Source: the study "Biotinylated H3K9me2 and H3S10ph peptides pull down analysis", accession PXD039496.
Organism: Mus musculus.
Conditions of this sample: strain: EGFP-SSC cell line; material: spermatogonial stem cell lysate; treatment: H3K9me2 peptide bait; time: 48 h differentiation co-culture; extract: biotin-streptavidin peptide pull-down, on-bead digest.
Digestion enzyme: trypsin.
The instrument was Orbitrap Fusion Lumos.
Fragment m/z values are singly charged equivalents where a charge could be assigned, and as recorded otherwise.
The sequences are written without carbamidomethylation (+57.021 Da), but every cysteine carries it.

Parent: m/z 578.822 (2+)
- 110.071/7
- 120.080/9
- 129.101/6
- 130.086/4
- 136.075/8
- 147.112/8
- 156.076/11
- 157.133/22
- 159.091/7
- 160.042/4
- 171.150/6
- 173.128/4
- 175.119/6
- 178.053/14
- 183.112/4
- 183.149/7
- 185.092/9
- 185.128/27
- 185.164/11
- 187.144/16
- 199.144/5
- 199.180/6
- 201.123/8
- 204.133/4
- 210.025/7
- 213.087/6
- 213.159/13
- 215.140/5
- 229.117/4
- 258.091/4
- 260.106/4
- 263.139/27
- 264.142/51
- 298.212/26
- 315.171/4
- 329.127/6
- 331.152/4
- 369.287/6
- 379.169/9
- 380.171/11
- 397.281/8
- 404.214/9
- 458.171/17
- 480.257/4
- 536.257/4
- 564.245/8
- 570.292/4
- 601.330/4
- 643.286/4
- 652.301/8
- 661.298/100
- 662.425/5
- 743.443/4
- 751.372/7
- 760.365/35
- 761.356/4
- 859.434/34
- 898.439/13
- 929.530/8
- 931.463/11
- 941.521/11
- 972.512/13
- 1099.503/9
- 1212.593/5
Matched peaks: {"147.11": "y1", "204.13": "y2", "404.21": "y4", "564.25": "y5", "661.30": "y6", "331.15": "y6^2", "760.37": "y7", "859.43": "y8", "972.51": "y9", "185.13": "b2", "298.21": "b3", "397.28": "b4", "129.10": "y1-18", "130.09": "y1-17", "643.29": "y6-18", "157.13": "a2", "369.29": "a4", "171.15": "internal-VV-28", "185.16": "internal-IV-28", "199.14": "internal-VV", "213.16": "internal-IV", "258.09": "internal-PC", "329.13": "internal-PCA", "458.17": "internal-PCAE"}
Best hit: ALIVVPCAEGK [very high, 99%]
Bond coverage: 8 of 10
Source protein: Isoform 2 of Splicing regulatory glutamine/lysine-rich protein 1 (Srek1, Q8BZX4-2)
Location: 90-100
Protein's organism: Mus musculus
Neutral mass: 1155.629 Da